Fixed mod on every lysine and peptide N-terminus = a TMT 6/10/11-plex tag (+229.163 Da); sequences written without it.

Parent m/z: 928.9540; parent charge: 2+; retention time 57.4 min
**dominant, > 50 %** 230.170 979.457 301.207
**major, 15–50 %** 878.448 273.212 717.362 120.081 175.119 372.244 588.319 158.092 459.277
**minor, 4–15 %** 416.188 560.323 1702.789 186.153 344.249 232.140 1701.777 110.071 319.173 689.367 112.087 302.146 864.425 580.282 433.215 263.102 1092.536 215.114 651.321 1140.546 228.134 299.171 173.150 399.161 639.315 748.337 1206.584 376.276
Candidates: {"AASEEFDLNAFNSGR": 0.99}
Modifications: only the fixed ones
Chemical formula: C77[13C]4H122N21[15N]O28
Calculated mass: 1855.8903 Da
Precursor mass error: +1.7 ppm
Neutral mass: 1855.893 Da
Residues whose order the peaks leave open: none
Fragment annotation: 112.09 is imm R-NH3; 120.08 is imm F; 158.09 is y1-NH3; 175.12 is y1; 215.11 is y2-NH3; 228.13 is int(LN); 230.17 is tag ion; 232.14 is y2; 263.10 is int(FD); 273.21 is a1; 299.17 is int(LNA); 301.21 is b1; 302.15 is y3-NH3; 319.17 is y3; 344.25 is a2; 372.24 is b2; 416.19 is y4-NH3; 433.22 is y4; 459.28 is b3; 560.32 is a4; 580.28 is y5; 588.32 is b4; 651.32 is y6; 689.37 is a5; 717.36 is b5; 748.34 is y7-NH3; 864.43 is b6; 878.45 is y8; 979.46 is b7; 1092.54 is b8; 1140.55 is y10; 1206.58 is b9

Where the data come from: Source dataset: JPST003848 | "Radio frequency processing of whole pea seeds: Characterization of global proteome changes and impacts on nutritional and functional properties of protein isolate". The biological material was derived from Lathyrus oleraceus subsp. oleraceus. The enzyme used for digestion was trypsin. Precursors were fragmented using HCD; instrument: Q Exactive.